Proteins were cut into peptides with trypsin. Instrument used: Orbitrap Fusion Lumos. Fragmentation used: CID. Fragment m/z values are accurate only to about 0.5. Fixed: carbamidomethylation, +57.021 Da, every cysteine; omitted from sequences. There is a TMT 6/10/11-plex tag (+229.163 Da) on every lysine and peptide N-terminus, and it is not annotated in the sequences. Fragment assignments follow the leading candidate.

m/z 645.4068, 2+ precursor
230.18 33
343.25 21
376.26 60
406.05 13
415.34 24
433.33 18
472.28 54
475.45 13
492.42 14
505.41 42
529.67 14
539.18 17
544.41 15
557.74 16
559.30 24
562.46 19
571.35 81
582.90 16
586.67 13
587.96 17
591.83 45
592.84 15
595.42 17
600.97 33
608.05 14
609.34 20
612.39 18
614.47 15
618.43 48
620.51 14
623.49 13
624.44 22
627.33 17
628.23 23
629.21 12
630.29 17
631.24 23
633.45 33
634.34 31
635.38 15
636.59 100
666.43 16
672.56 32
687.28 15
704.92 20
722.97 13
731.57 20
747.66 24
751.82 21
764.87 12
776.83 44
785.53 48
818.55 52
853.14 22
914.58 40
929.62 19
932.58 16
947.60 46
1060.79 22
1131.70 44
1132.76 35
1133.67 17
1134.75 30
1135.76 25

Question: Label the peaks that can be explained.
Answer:
376.26	y1 +K
505.41	y2 +E
618.43	y3 +L
731.57	y4 +L
818.55	y5 +S
947.60	y6 +E
343.25	b1 +L
472.28	b2 +E
559.30	b3 +S
672.56	b4 +L
785.53	b5 +L
914.58	b6 +E
929.62	y6-18
636.59	p-18^2

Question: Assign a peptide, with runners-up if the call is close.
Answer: LESLLEK (prob. 99%)

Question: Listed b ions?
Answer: b1, b2, b3, b4, b5 and b6.